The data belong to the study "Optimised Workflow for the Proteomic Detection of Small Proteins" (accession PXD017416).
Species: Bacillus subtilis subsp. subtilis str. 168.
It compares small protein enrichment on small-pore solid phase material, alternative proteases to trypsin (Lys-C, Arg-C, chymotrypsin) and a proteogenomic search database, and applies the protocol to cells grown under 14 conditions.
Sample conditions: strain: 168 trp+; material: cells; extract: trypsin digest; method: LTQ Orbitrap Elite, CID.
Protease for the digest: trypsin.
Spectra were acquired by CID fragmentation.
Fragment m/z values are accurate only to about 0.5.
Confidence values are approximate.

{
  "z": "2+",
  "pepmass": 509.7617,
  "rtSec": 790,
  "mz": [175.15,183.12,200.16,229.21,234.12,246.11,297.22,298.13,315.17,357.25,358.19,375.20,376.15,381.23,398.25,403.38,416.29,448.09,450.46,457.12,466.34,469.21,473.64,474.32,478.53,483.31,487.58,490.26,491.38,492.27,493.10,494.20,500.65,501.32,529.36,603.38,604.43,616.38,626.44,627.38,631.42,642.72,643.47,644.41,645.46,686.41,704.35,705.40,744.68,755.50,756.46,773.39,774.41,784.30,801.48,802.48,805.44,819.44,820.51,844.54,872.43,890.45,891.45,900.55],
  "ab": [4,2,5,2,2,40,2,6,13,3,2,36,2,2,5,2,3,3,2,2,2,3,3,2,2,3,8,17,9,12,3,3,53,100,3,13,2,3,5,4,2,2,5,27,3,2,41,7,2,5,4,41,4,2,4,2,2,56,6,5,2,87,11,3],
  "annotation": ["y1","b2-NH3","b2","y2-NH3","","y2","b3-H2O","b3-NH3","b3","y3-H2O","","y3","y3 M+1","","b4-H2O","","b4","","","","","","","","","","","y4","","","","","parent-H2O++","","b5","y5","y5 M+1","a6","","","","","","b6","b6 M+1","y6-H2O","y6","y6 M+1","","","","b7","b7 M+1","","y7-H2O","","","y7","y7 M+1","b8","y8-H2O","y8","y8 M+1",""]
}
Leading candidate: KADTLDEAR
Match confidence: 0.99
Mass error: -0.2 ppm
Matched intensity: 72%
Bonds covered: 8 of 8
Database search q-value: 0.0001
Measured neutral mass: 1017.509 Da
Order not fixed by the main ion series: none